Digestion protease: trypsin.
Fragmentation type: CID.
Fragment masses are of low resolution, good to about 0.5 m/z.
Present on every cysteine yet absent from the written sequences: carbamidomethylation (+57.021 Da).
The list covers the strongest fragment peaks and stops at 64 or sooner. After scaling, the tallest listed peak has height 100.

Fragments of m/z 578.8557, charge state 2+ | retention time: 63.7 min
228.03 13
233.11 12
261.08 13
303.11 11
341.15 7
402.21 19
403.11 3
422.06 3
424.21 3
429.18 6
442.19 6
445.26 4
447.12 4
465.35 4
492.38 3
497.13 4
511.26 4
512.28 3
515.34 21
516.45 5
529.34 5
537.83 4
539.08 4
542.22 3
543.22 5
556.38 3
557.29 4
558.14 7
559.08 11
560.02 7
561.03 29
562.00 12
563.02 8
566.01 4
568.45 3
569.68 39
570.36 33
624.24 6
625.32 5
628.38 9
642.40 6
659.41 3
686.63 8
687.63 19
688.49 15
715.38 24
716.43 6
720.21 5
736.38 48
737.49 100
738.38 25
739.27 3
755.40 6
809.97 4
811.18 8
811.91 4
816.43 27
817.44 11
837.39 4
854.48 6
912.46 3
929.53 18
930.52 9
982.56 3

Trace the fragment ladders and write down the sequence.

In neutral form, the 2+ precursor at m/z 578.8557 has a mass of 1155.697 Da.

y ions, from the C-terminus, starting at water plus a proton (19.018):
y2 303.11: +284.09 = tentatively F + H, or H + M(+15.99), or K/Q + R, order unknown
y3 402.21: +99.10 = V
y4 515.34: +113.13 = L/I
y5 628.38: +113.04 = L/I
y6 715.38: +87.00 = S
y7 816.43: +101.05 = T
y8 929.53: +113.10 = L/I
Taking the last y ion from MH+ leaves 227.17 = tentatively A + R, or K/Q + V, or L/I + N, order unknown

b ladder, read from the N-terminal end, beginning with a proton (1.007):
b2 228.03: +227.02 = tentatively A + R, or K/Q + V, or L/I + N, order unknown
b3 341.15: +113.12 = L/I
b4 442.19: +101.04 = T
b5 529.34: +87.15 = S
b6 642.40: +113.06 = L/I
b7 755.40: +113.00 = L/I
b8 854.48: +99.08 = V
b9 982.56: +128.08 = K/Q
Remaining mass between the last b ion and MH+ - H2O: 156.13 = R

These steps get as far as [227.02 Da]LTSLLV(K/Q)R, leaving the gaps open. Read L as L or I.

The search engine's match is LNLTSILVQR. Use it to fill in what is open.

227.02 = LN (calculated 227.127)
Calculated mass 1155.698 Da; observed 1155.697 Da.

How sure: high
Fragment assignments: 737.49 (b_7-H2O+); 569.68 (precursor-H2O++); 816.43 (y_7+); 715.38 (y_6+); 515.34 (y_4+); 402.21 (y_3+); 929.53 (y_8+); 228.03 (b_2+); 303.11 (y_2+); 817.44 (y_7+ 13C); 628.38 (y_5+); 930.52 (y_8+ 13C); 341.15 (b_3+); 854.48 (b_8+); 642.40 (b_6+); 755.40 (b_7+); 442.19 (b_4+); 624.24 (b_6-H2O+); 716.43 (y_6+ 13C); 529.34 (b_5+); 516.45 (y_4+ 13C); 511.26 (b_5-H2O+); 465.35 (y_8++); 837.39 (b_8-NH3+); 424.21 (b_4-H2O+); 403.11 (y_3+ 13C); 982.56 (b_9+); 912.46 (y_8-NH3+)